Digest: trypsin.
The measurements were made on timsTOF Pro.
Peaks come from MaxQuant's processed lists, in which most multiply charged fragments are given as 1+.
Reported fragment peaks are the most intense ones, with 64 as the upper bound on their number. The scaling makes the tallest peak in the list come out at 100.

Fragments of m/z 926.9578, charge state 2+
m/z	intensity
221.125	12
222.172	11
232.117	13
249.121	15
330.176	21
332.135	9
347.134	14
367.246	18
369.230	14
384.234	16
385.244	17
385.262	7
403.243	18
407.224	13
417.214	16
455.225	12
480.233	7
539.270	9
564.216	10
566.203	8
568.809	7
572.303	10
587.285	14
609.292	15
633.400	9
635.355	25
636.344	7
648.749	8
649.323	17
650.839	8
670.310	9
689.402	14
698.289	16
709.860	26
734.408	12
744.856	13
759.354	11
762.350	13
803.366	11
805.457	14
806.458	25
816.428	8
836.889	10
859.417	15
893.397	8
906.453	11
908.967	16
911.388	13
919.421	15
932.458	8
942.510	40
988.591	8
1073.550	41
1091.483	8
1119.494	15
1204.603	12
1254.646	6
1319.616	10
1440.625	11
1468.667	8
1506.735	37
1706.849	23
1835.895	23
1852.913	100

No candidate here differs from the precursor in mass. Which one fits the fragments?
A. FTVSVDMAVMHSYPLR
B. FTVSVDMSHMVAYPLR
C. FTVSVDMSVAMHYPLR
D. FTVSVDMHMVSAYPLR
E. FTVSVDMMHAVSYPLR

Answer: E (FTVSVDMMHAVSYPLR).

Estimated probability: 99%
Fragment matches: [(221.13, "a(2)"), (249.12, "b(2)"), (330.18, "b(3)-18"), (367.25, "y(3)-18"), (385.26, "y(3)"), (417.21, "b(4)-18"), (635.36, "y(5)"), (649.32, "b(6)"), (709.86, "y(12)^2"), (734.41, "y(6)"), (744.86, "y(13)-17^2"), (762.35, "b(7)-18"), (805.46, "y(7)"), (893.40, "b(8)-18"), (911.39, "b(8)"), (942.51, "y(8)"), (1073.55, "y(9)"), (1119.49, "b(10)"), (1204.60, "y(10)"), (1319.62, "y(11)"), (1468.67, "b(13)"), (1852.91, "precursor")]